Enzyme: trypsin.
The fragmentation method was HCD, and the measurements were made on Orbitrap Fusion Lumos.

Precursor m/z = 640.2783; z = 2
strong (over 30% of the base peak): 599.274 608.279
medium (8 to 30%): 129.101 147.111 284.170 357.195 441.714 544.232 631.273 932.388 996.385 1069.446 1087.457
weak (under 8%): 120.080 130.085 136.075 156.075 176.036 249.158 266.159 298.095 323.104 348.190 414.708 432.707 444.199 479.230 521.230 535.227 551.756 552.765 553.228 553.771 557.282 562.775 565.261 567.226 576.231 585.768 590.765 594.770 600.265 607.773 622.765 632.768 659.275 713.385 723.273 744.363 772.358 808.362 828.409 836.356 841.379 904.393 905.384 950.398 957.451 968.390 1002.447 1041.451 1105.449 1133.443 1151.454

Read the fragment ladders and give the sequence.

The neutral mass calculated from the precursor m/z 640.2783 and charge 2+ is 1278.542 Da.

Stepping through the y ions from the C-terminus, beginning from water plus a proton (19.018):
y1 147.111: +128.093 = K
y2 284.170: +137.059 = H
y3 444.199: +160.029 = C(+57.02)
y4 557.282: +113.083 = L/I
y5 713.385: +156.103 = R
y6 828.409: +115.024 = D
y7 957.451: +129.042 = E
End of the y ladder to MH+: 322.10 = a gap of unknown composition

b ions, from the N-terminus, starting at a proton (1.007):
b1 176.036: +175.029 = M(+15.99) with the terminal +27.99
b2 323.104: +147.068 = F
b 723.273: +400.169 = a gap of unknown composition
b 836.356: +113.083 = L/I
b 996.385: +160.029 = C(+57.02)
b 1133.443: +137.058 = H
Whole peptide (MH+, less water) minus the last b ion: 128.10 = K

For the matched peptide, (fo)-M(ox)FEDRLC(cam)HK, the calculated mass is 1278.549 Da. The mass differences alone cannot distinguish L from I.

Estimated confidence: fairly high
Ions assigned:
y1 +K 147.111
y2 +H 284.170
y3 +C(cam) 444.199
y4 +L 557.282
y5 +R 713.385
y5++ 357.195
y6 +D 828.409
y6++ 414.708
y7 +E 957.451
y7++ 479.230
y8++ +F 552.765
b1 +(fo)-M(ox) 176.036
b2 +F 323.104
b5 +EDR 723.273
b6 +L 836.356
b7 +C(cam) 996.385
b8 +H 1133.443
b8++ 567.226
y1-H2O 129.101
y1-NH3 130.085
y2-H2O 266.159
b5-CH4SO 659.275
b6-CH4SO 772.358
b7-CH4SO 932.388
b8-CH4SO 1069.446
a6 808.362
a7 968.390
a8 1105.449
parent-CH4SO++ 608.279
parent-H2O++ 631.273
imm(F) 120.080